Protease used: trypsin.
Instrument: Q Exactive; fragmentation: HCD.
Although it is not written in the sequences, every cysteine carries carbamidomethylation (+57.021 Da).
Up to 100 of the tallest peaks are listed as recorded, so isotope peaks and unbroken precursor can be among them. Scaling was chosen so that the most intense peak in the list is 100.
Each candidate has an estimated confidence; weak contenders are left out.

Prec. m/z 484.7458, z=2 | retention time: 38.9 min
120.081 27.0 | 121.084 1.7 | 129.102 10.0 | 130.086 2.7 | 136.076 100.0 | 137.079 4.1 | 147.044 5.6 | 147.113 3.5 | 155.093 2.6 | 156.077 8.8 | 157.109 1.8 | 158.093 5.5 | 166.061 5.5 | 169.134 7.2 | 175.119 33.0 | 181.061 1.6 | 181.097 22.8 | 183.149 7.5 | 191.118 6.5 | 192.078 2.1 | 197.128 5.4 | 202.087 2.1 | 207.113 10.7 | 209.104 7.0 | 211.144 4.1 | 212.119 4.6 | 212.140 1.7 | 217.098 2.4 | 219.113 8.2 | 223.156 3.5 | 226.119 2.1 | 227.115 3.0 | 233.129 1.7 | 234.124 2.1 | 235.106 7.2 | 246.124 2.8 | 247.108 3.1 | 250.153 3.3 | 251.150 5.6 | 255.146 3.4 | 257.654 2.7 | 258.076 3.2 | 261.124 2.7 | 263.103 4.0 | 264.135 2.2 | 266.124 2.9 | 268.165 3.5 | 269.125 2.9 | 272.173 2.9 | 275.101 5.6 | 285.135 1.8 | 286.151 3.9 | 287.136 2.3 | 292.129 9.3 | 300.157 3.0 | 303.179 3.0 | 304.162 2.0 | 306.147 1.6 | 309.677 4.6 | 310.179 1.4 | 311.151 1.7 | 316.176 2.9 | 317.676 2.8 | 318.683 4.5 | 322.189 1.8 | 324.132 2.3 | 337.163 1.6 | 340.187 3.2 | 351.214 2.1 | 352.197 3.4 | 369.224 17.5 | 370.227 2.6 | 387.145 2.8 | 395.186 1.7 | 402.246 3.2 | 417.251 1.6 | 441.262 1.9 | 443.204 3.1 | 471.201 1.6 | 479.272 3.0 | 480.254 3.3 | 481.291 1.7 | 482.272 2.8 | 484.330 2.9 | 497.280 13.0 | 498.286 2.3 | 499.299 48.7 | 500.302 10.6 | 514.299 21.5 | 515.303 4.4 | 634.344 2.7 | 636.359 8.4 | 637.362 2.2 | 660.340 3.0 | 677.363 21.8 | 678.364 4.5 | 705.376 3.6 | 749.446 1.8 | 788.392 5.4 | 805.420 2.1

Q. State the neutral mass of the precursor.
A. Neutral mass = 2 × (m/z − 1.00728) = 967.477 Da.

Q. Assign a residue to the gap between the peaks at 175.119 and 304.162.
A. Gap: 129.043 | Match: glutamate (E) | Residue mass: 129.043

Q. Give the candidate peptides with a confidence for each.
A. YQYPIER (confident)

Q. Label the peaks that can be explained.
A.
y1 175.119
y2 304.162
y3 417.251
y4 514.299
y4++ 257.654
y5 677.363
y6 805.420
b2 292.129
y1-H2O 157.109
y1-NH3 158.093
y2-H2O 286.151
y2-NH3 287.136
y5-NH3 660.340
y6-NH3 788.392
b2-NH3 275.101
a2 264.135
int(PIE) 340.187
imm. Y 136.076
imm. Y isotope 137.079
y4 isotope 515.303
y5 isotope 678.364